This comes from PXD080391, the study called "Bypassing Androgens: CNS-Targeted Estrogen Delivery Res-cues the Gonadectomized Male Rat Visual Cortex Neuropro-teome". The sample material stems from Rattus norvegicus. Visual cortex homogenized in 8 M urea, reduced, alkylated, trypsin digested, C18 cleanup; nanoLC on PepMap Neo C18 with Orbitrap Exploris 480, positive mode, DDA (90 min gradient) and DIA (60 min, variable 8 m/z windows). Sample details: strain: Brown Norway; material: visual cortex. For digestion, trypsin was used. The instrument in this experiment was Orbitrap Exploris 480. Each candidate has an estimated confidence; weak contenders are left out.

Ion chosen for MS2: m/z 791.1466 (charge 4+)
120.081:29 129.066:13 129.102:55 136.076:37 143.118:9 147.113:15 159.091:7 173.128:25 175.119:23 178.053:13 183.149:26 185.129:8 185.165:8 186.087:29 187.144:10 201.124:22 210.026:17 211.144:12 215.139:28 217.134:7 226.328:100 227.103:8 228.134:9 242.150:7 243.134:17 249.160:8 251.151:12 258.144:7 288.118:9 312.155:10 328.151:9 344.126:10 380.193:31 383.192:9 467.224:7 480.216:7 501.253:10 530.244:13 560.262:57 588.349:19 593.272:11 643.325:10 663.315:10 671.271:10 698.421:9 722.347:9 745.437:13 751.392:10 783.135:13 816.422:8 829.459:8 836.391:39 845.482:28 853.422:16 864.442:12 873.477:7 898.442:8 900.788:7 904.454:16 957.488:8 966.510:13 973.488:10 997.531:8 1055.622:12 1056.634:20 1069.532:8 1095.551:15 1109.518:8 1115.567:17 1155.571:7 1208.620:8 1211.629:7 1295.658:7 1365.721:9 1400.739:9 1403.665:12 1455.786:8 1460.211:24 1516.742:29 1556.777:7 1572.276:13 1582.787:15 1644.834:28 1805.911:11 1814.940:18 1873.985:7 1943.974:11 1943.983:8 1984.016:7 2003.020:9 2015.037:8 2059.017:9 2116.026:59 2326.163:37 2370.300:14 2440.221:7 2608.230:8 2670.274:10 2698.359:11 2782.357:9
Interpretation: ELHLNDNPLGDEGLKLLC[+57.0215]EGLRDPQC[+57.0215]R
ID confidence: 90%
Mods: carbamidomethylation on C18 and carbamidomethylation on C26
Theoretical neutral mass: 3160.5394 Da
Mass error: +5.7 ppm
Explained intensity: 30%
Protein: Ribonuclease inhibitor (Rnh1, P29315)
Measured neutral mass: 3160.557 Da
Peak assignments: 175.119 (y1); 215.139 (a2); 243.134 (b2); 380.193 (b3); 383.192 (internal PLGD); 467.224 (b8(2+)); 501.253 (y8(2+)); 560.262 (y4); 722.347 (b6); 836.391 (b7); 1403.665 (y11); 1460.211 (y25(2+)); 1516.742 (y12); 1644.834 (y13); 1814.940 (y15); 1943.983 (y16); 2059.017 (y17); 2116.026 (y18); 2326.163 (y20); 2440.221 (y21); 2782.357 (y24)
Further peaks fit a co-eluting peptide: ELSEALPETPMDPITGVGVVASR (3+, m/z 790.07): 530.244 (b5); 588.349 (y6); 845.482 (y9); 1055.622 (y11)